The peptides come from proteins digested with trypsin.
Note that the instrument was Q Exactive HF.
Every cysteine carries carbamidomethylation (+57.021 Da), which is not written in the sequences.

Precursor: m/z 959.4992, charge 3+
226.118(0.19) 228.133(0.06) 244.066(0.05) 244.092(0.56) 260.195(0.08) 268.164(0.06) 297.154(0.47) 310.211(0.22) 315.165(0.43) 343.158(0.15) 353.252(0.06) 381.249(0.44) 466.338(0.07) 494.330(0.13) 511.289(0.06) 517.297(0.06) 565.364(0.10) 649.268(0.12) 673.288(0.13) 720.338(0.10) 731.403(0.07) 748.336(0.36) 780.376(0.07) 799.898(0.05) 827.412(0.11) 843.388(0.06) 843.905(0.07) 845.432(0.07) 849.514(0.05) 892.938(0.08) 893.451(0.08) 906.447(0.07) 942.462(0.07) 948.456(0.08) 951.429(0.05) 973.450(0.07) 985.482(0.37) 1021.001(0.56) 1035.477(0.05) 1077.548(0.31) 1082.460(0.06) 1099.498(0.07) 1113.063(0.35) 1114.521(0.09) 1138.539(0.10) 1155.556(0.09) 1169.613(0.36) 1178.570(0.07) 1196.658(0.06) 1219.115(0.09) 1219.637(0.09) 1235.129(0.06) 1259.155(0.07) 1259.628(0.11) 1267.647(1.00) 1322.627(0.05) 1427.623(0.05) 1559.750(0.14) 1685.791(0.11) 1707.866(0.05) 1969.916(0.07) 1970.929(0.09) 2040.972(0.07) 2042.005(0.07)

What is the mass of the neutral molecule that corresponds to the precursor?
2875.476 Da, the result of (m/z minus 1.00728) times 3.

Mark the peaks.
y2 (260.195); y4 (517.297); y7 (942.462); y13(2+) (799.898); y14 (1685.791); y15(2+) (892.938); y17(2+) (985.482); y18 (2040.972); y18(2+) (1021.001); y19(2+) (1077.548); y20(2+) (1113.063); y21(2+) (1169.613); y22(2+) (1219.115); y23(2+) (1267.647); b3 (244.092); b4 (343.158); y9-17 (1138.539); y16-17(2+) (948.456); y23-17(2+) (1259.155); a4 (315.165); QV internal (228.133); PVL internal (310.211); PVLA internal (381.249); PVLAI internal (494.330)

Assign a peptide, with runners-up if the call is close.
- ADGVPVLAIAGQVSSNEIGRDYFQEIK - 0.99

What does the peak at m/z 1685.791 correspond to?
m/z: 1685.791 | Ion: y14 | Description: the last 14 residues (SSNEIGRDYFQEIK), charge 1+

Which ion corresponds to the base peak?
The peak at m/z 1267.647 belongs to y23(2+), i.e. the last 23 residues (PVLAIAGQVSSNEIGRDYFQEIK), charge 2+.

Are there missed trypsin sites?
n = 1; after R20.